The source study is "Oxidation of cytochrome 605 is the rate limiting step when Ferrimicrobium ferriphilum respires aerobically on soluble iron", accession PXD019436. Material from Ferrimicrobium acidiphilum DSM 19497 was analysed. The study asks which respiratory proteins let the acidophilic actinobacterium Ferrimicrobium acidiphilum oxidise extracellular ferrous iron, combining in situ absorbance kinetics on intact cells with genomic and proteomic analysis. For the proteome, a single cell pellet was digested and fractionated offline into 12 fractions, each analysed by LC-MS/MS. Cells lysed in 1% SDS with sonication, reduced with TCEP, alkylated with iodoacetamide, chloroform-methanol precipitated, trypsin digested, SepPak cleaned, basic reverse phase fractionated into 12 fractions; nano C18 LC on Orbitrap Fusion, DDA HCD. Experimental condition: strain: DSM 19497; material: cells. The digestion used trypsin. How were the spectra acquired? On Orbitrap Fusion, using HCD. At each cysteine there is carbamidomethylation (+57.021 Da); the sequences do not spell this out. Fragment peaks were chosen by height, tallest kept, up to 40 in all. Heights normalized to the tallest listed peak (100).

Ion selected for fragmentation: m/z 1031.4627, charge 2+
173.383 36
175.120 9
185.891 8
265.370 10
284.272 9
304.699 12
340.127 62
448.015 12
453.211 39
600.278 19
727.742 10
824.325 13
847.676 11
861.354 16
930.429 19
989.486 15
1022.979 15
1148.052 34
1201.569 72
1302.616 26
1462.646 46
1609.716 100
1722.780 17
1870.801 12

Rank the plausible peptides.
DSHIFCTPDQLEDELSR, probability 99%

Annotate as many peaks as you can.
- y13, 1609.72
- y10, 1201.57
- b3, 340.13
- y12, 1462.65
- b4, 453.21
- y11, 1302.62
- b5, 600.28
- y15^2, 930.43
- y14, 1722.78
- b7, 861.35
- y8, 989.49
- b16-NH3, 1870.80
- y1, 175.12

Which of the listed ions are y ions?
y1, y8, y10, y11, y12, y13, y14 and y15.

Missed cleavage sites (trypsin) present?
Count: 0.

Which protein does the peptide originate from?
Threonine--tRNA ligase (thrZ, A0A0D8FXE8), residues 384 to 400.